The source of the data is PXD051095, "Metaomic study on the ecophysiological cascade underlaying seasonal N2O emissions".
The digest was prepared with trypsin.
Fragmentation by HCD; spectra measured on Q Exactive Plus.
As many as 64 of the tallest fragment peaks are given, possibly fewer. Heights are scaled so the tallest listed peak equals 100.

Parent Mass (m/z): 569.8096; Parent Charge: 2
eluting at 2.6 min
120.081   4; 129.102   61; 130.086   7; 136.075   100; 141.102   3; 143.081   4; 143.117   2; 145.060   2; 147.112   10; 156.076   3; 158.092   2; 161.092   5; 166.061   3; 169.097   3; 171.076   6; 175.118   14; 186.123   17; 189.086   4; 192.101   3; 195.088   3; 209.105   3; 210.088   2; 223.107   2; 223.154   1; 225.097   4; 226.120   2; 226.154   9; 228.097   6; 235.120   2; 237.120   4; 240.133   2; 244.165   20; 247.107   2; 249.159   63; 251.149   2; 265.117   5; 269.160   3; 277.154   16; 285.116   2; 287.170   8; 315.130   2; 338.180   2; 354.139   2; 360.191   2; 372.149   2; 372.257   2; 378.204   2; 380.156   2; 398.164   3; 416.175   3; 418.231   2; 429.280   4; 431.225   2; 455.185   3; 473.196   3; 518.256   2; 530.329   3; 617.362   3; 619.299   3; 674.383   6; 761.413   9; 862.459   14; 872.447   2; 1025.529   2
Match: LYTSGSTGKPK
Assignment confidence: 0.85
Also possible: IYTSGSTGKPK (0.10)
Calculated monoisotopic mass: 1137.6030 Da
Error: +1.5 ppm
Backbone bonds with an ion: 10 of 10
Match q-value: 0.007
Peptide ends: one end was not made by the enzyme
Peaks accounted for, assuming the first:
129.102: y1-H2O
130.086: y1-NH3
136.075: imm Y
145.060: int SG
147.112: y1
161.092: int TS-CO
171.076: int TS-H2O
186.123: int GK
189.086: int TS
226.154: y2-H2O
244.165: y2
247.107: int YT-H2O
249.159: a2
265.117: int YT
269.160: int TGK-H2O
277.154: b2
287.170: int TGK
360.191: b3-H2O
372.257: y3
378.204: b3
429.280: y4
530.329: y5
617.362: y6
674.383: y7
761.413: y8
862.459: y9
1025.529: y10